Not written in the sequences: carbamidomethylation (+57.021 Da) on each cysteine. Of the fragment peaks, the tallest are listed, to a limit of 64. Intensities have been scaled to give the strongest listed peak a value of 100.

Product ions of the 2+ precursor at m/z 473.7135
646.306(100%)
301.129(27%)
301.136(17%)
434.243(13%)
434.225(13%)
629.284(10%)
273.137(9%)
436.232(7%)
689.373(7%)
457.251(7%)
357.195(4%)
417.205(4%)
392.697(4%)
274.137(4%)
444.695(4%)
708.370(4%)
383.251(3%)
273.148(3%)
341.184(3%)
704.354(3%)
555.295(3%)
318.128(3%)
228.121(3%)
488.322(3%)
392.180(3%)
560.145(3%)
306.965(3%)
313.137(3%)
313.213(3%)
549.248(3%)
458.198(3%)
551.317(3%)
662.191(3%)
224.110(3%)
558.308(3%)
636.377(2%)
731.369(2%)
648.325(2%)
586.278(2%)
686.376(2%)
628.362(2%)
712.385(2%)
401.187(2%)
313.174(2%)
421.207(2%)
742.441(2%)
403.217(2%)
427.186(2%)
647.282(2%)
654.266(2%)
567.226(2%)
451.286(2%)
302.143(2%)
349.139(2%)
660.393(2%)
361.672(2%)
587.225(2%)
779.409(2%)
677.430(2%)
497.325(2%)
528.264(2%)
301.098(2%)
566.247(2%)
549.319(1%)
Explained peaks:
mz,ion
434.225,y3
549.248,y4
646.306,y5
392.180,y6^2
301.129,b2
318.128,y2-17
629.284,y5-17
273.137,a2
Proposed sequence: YHPDVCR
Est. probability: 98%
Molecular formula: C40H59N13O12S
Precursor error: -0.3 ppm
Share of listed intensity explained: 48%
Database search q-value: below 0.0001

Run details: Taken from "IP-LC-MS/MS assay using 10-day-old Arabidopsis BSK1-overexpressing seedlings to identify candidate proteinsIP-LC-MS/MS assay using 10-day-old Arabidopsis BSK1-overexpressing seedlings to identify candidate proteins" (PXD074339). Origin (species): Arabidopsis thaliana. Recorded for this sample: material: seedlings; time: 10 days; extract: anti-GFP immunoprecipitation. Proteolytic enzyme: trypsin. Spectra were recorded on timsTOF Pro using CID fragmentation.